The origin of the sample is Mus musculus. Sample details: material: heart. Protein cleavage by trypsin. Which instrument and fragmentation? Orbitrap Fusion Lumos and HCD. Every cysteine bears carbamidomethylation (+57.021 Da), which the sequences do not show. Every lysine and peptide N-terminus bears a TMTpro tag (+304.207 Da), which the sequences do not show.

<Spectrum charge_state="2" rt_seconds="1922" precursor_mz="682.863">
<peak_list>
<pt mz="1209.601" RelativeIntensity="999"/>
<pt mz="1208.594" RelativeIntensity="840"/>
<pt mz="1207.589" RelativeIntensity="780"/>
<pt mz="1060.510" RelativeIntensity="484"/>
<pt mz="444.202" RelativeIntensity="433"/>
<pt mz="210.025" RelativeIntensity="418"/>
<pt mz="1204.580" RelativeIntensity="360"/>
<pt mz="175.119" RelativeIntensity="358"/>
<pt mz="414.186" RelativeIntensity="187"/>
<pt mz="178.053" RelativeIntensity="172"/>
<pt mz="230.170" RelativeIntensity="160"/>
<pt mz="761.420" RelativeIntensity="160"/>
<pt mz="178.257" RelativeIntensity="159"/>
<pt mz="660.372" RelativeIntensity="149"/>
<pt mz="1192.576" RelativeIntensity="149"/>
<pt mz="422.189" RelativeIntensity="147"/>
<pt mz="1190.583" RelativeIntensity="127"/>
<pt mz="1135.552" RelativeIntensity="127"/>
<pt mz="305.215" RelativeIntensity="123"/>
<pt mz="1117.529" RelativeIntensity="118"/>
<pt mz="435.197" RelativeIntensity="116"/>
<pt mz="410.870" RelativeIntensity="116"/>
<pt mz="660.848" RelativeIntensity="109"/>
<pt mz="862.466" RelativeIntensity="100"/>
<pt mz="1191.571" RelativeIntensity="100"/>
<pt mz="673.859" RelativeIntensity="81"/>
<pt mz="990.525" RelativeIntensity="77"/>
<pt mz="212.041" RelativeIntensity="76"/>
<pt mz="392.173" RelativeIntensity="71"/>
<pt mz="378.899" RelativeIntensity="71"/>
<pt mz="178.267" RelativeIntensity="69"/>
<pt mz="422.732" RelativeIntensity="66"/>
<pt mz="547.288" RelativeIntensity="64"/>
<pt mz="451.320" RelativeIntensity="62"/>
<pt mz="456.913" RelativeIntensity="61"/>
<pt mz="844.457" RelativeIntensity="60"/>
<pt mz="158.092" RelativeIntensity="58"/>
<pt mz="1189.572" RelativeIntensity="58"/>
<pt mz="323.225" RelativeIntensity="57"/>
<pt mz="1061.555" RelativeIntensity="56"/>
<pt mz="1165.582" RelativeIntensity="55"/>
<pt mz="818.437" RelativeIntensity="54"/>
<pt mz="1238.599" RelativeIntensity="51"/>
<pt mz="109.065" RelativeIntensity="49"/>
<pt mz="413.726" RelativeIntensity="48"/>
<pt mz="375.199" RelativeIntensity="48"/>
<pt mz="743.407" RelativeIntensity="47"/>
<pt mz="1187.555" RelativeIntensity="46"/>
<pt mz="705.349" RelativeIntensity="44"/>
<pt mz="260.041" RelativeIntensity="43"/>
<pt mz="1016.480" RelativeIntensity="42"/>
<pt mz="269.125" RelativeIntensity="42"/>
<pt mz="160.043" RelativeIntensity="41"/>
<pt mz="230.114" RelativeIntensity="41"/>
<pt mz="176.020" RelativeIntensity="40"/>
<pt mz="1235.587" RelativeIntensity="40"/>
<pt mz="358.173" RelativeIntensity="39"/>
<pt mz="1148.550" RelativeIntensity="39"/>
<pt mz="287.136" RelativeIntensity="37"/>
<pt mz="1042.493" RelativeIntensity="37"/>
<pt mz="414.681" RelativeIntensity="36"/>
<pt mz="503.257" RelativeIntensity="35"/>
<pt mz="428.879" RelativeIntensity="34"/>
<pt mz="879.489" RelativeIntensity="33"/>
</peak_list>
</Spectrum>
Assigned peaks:
* 175.119 = y1 +R
* 375.199 = y3 +AE
* 503.257 = y4 +Q
* 705.349 = y6 +TT
* 818.437 = y7 +L
* 547.288 = b2 +E(-h2o)M
* 660.372 = b3 +L
* 761.420 = b4 +T
* 862.466 = b5 +T
* 990.525 = b6 +Q
* 1061.555 = b7 +A
* 158.092 = y1-17
* 287.136 = y2-17
* 358.173 = y3-17
* 743.407 = b4-18
* 844.457 = b5-18
* 673.859 = precursor-18^2
* 305.215 = tag ion
Assignment: E(-h2o)MLTTQAER
Est. probability: 85%
Not ruled out: other (15%)
Modified residues: dehydration on E1; Chemical formula: C51[13C]7H98N14[15N]2O19S; Monoisotopic mass: 1363.7090 Da; Explained intensity: 18%; Backbone bonds with an ion: 7 of 8; From protein: Myosin regulatory light chain 2, ventricular/cardiac muscle isoform (Myl2, P51667); Protein's organism: Mus musculus; Observed mass: 1363.711 Da